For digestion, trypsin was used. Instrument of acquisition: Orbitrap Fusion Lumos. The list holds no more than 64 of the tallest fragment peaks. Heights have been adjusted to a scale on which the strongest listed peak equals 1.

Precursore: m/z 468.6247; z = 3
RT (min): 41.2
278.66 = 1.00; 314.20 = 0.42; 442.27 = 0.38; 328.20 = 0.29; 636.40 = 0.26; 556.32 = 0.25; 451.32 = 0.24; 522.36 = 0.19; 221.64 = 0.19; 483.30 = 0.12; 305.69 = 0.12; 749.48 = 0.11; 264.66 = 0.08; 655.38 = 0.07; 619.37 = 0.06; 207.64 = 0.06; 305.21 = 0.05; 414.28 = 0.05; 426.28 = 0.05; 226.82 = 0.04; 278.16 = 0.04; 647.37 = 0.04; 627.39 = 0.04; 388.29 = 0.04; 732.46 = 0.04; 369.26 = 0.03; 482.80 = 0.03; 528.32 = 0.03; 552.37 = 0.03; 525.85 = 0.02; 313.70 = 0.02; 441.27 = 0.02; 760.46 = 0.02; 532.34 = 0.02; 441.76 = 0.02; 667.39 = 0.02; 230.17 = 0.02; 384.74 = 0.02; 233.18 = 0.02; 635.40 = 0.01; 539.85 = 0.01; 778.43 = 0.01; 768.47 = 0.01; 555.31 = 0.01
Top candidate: (+304.21)-HNVLNAK(+304.21)
How sure: 0.99
Could also be: none found
Modifications: a TMTpro tag on the N-terminus and a TMTpro tag on K7
Elemental formula: C50[13C]14H108N14[15N]4O16
Monoisotopic mass: 1402.8542 Da
Mass error: -1.4 ppm
Observed mass: 1402.852 Da
Order not shown by the fragments: none
Peak annotations: 221.64 is b1++ | 278.66 is b2++ | 305.21 is tag ion | 328.20 is b3++ | 384.74 is b4++ | 414.28 is a1 | 441.76 is b5++ | 442.27 is b1 | 451.32 is y1 | 522.36 is y2 | 528.32 is a2 | 556.32 is b2 | 619.37 is y3-NH3 | 627.39 is a3 | 636.40 is y3 | 655.38 is b3 | 732.46 is y4-NH3 | 749.48 is y4 | 768.47 is b4